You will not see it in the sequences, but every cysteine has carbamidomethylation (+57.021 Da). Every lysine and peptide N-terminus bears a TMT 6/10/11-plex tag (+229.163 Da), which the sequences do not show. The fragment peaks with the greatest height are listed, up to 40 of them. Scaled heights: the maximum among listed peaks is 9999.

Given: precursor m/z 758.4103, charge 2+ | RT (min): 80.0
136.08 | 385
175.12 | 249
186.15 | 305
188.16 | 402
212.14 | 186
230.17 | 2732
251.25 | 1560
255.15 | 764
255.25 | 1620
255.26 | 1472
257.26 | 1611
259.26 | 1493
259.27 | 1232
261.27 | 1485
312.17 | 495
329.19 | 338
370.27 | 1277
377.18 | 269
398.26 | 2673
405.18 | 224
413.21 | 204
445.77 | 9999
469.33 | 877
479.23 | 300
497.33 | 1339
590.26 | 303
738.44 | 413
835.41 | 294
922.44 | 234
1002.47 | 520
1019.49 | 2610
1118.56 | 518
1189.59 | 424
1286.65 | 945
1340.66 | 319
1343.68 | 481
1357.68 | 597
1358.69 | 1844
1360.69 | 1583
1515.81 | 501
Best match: PAVPSGYGQTGPR
Reliability: confident
Modified residues: only the fixed ones
Elemental formula: C64[13C]4H107N18[15N]O20
Mass error: +1.1 ppm
Matched intensity: 39%
Observed mass: 1514.806 Da
Residues whose order the peaks leave open: Y7-T10, G11-P12
Explained peaks:
230.17: tag ion
398.26: b_2
1019.49: y_10
497.33: b_3
370.27: a_2
469.33: a_3
255.15: y_2-NH3
1002.47: y_10-NH3
1118.56: y_11
1515.81: parent
312.17: y_3-NH3
1189.59: y_12
738.44: b_6
136.08: imm Y
329.19: y_3
590.26: internal PSGYGQ
835.41: y_8
175.12: y_1
922.44: y_9
405.18: internal PSGY
413.21: y_4-NH3

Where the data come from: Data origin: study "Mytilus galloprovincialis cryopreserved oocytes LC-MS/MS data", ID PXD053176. The specimen is from Mytilus galloprovincialis. The digestion used trypsin. These spectra were measured on LTQ Orbitrap Elite.